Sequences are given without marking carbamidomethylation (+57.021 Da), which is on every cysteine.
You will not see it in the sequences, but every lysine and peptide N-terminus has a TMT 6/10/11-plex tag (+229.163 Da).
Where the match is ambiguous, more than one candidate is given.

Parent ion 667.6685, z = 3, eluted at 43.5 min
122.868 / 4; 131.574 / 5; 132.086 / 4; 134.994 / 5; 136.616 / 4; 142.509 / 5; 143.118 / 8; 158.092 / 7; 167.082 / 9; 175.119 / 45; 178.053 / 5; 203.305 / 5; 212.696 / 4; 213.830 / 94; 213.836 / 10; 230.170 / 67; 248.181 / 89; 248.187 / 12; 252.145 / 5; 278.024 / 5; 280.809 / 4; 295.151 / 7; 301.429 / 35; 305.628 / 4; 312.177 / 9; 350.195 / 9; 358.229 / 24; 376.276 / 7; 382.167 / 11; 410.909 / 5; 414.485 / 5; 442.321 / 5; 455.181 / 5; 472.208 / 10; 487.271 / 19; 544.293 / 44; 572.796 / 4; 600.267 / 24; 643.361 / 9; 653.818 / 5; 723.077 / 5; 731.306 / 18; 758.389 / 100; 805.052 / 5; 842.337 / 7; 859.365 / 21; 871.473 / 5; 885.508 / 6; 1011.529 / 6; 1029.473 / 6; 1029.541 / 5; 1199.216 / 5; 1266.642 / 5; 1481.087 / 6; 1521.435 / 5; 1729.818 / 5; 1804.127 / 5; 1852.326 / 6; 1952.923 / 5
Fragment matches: 175.119 = y(1) +R; 312.177 = y(2) +H; 472.208 = y(3) +C; 600.267 = y(4) +Q; 731.306 = y(5) +M; 859.365 = y(6) +Q; 1029.473 = y(8) +GI; 358.229 = b(1) +Q; 487.271 = b(2) +E; 544.293 = b(3) +G; 643.361 = b(4) +V; 758.389 = b(5) +D; 871.473 = b(6) +L; 1029.541 = b(8) +TG; 158.092 = y(1)-NH3; 295.151 = y(2)-NH3; 455.181 = y(3)-NH3; 842.337 = y(6)-NH3; 1011.529 = b(8)-H2O; 230.170 = cleaved tag
Sequence: QEGVDLTGIQMQCHR
Posterior probability: 99%
PTMs: only the fixed ones; Elemental formula: C79[13C]4H138N25[15N]O27S2; Precursor mass error: +3.3 ppm; Share of listed intensity explained: 51%; Cleavages seen: 14 of 14; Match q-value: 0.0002; Protein: SLIT and NTRK-like protein 3 (Slitrk3, Q810B9); Neutral mass: 1999.984 Da; Stretches of unproven order: none

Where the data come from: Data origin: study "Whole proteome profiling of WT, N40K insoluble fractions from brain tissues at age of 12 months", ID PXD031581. Organism: Mus musculus. Sample details: run type: fraction series; material: hippocampus; time: 12 months of age; extract: RIPA-insoluble fraction (8 M urea, 2% SDS); tmt mix: wild type and N40K transgenic; fraction: 35. The protease here was trypsin. Fragmentation by HCD; spectra measured on Q Exactive HF.